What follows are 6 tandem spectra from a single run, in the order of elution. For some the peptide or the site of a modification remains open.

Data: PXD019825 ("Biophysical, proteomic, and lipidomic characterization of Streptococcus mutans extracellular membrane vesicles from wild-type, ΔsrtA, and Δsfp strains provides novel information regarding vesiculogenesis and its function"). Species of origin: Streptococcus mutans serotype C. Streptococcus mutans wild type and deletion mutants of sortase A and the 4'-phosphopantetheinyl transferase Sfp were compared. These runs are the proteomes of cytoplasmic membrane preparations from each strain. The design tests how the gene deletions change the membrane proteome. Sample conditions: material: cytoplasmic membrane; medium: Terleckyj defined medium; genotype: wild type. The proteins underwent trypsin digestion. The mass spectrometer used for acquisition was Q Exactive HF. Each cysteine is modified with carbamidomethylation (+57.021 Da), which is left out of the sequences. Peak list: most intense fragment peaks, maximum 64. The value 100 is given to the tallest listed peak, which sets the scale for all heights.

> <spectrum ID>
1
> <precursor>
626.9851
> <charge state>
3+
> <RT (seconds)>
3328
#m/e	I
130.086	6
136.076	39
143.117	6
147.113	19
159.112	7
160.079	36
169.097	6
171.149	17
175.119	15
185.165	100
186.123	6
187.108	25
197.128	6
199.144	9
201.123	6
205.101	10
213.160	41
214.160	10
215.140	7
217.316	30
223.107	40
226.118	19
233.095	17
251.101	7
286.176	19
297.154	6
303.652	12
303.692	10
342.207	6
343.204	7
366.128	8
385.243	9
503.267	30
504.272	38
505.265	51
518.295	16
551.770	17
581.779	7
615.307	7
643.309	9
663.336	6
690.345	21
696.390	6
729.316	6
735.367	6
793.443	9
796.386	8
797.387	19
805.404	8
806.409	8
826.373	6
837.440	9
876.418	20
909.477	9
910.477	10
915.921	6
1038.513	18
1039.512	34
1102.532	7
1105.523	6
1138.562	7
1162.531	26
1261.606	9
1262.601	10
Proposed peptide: MTSVVVVGTQWGDEGKGK isolated at M+1
Confidence: 90%
Runners-up: n/a
Monoisotopic mass: 1876.9353 Da
Intensity explained: 20%
Backbone bonds with an ion: 8 of 17
Annotated peaks:
mz,ion
130.086,y1-NH3
147.113,y1
186.123,y2-H2O
187.108,y2-NH3
205.101,a2
233.095,b2
518.295,y5
581.779,y11^2
615.307,y6-H2O
690.345,y7
876.418,y8
1105.523,y10
1162.531,y11
1261.606,y12
1262.601,y12 isotope

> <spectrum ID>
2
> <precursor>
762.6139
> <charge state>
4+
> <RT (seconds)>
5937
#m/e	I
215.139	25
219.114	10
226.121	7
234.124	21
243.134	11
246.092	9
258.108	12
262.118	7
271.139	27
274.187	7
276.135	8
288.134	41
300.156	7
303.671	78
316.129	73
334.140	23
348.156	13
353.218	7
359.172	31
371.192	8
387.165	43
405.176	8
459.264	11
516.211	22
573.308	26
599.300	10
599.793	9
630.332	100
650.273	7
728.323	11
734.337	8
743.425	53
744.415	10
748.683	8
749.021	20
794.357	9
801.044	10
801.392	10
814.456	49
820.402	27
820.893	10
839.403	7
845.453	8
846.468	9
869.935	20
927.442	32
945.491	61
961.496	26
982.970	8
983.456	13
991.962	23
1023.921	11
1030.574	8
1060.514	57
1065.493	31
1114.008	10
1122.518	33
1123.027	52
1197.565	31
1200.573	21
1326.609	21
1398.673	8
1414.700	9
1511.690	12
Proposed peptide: EGFAELGVNFEDVKNAEHDMALGNGGLGR isolated at M+1
Confidence: 99%
Runners-up: n/a
Monoisotopic mass: 3045.4250 Da
Intensity explained: 74%
Backbone bonds with an ion: 19 of 28
Annotated peaks:
mz,ion
215.139,int(EL-CO)
219.114,int(FA)
234.124,int(NF-CO)
243.134,int(EL)
262.118,int(NF)
271.139,int(GVN)
276.135,int(GFA)
300.156,int(ELG)
316.129,b3-H2O
334.140,b3
348.156,int(FAE)
371.192,int(AELG)
387.165,b4-H2O
405.176,b4
459.264,y5
516.211,b5-H2O
573.308,y6
599.300,y12^2
630.332,y7
743.425,y8
748.683,y21^3
749.021,y21^3 isotope
814.456,y9
820.402,y16^2
869.935,y17^2
927.442,y18^2
945.491,y10
982.970,y19-H2O^2
983.456,y19-NH3^2
991.962,y19^2
1060.514,y11
1065.493,y20^2
1114.008,y21-NH3^2
1122.518,y21^2
1123.027,y21^2 isotope
1197.565,y12
1200.573,y23^2
1326.609,y13
1511.690,y15

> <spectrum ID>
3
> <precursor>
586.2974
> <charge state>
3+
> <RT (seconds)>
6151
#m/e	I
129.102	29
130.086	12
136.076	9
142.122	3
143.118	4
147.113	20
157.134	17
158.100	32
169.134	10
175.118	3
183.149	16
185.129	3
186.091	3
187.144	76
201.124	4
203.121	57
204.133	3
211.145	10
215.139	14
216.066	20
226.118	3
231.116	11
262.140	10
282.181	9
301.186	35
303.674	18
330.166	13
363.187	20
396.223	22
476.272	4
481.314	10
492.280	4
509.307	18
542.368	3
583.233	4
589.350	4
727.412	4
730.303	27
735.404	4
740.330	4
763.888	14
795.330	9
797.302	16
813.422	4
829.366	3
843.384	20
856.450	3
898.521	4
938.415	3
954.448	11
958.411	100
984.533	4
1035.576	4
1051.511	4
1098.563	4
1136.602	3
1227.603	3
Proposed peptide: MVADLENPYLLITDK and a sodium ion in place of a proton (+21.982 Da), position not fixed by the fragments
Confidence: 90%
Runners-up: n/a
Annotated peaks:
mz,ion
129.102,y1-H2O
130.086,y1-NH3
136.076,imm(Y)
147.113,y1
203.121,a2
231.116,b2
262.140,y2
330.166,int(ITD)
363.187,y3
476.272,y4
589.350,y5
763.888,y13^2
795.330,b7
813.422,y14^2

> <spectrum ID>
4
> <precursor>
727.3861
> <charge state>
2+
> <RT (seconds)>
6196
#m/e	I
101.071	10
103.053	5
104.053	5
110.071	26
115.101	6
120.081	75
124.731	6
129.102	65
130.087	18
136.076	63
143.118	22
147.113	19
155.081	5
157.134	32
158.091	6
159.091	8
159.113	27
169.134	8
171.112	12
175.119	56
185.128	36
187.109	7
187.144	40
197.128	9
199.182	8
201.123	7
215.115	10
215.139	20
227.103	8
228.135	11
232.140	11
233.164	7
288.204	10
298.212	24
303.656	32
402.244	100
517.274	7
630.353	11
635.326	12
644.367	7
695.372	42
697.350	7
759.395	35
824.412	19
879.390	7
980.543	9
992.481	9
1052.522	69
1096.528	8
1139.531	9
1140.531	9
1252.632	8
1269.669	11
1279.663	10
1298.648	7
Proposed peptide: AIIFIDEIDAVGR plus a sodium ion in place of a proton (+21.982 Da), site not determined
Confidence: 90%
Runners-up: n/a
Annotated peaks:
mz,ion
120.081,imm(F)
143.118,int(AV-CO)
157.134,a2
158.091,y1-NH3
171.112,int(AV)
175.119,y1
185.128,b2
215.115,y2-NH3
228.135,int(AVG)
232.140,y2
298.212,b3
402.244,y4
517.274,y5
630.353,y6
635.326,y11^2
695.372,b6
759.395,y7
824.412,b7
879.390,y8-NH3
992.481,y9-NH3
1052.522,b9
1139.531,y10-NH3
1140.531,y10-NH3 isotope
1252.632,y11-NH3
1279.663,b12

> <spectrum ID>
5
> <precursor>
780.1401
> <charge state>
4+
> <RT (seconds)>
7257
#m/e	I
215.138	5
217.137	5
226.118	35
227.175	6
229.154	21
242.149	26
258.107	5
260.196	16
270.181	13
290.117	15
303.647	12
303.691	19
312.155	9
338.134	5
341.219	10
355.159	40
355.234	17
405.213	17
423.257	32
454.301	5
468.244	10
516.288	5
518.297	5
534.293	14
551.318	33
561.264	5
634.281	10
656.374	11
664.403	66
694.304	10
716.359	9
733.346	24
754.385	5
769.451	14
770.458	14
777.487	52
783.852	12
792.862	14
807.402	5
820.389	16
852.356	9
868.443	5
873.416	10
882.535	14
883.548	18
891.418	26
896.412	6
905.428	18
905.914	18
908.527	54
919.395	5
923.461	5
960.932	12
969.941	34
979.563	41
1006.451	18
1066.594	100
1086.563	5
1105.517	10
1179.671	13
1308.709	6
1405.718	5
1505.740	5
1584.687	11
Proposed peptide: MGTSEKVSAN(deam)GKEYTPQEISAMILQYLK
Confidence: 98%
Runners-up: n/a
Monoisotopic mass: 3116.5410 Da
Intensity explained: 75%
Backbone bonds with an ion: 18 of 27
Annotated peaks:
mz,ion
226.118,int(PQ)
227.175,int(IL)
242.149,int(LQ)
258.107,int(QE)
260.196,y2
290.117,b3
355.159,int(PQE)
355.234,int(ILQ)
405.213,int(LQY)
423.257,y3
468.244,int(PQEI)
518.297,int(ILQY)
534.293,y4-NH3
551.318,y4
561.264,b16^3
634.281,b6
664.403,y5
733.346,b7
777.487,y6
783.852,b15-H2O^2
792.862,b15^2
820.389,b8
873.416,b9-H2O
891.418,b9
896.412,b17-H2O^2
905.428,b17^2
908.527,y7
960.932,b18-H2O^2
969.941,b18^2
979.563,y8
1006.451,b10
1066.594,y9
1105.517,b21^2
1179.671,y10
1308.709,y11
1405.718,y25-H2O^2

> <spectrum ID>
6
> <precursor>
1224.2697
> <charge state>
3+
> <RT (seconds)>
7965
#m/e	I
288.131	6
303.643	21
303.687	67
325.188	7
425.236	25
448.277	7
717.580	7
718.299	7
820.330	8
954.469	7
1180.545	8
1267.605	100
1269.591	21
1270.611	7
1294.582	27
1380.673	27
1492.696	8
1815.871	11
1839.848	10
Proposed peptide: TKNSDGDTFTLNPIVDISGWQLPSEIDYDTLSK isolated at M+1
Confidence: 60%
Runners-up: n/a
Annotated peaks:
mz,ion
325.188,int(LNP)
425.236,int(PIVD)
448.277,y4
718.299,b7
954.469,y8
1180.545,b11
1267.605,y11
1294.582,b12
1380.673,y12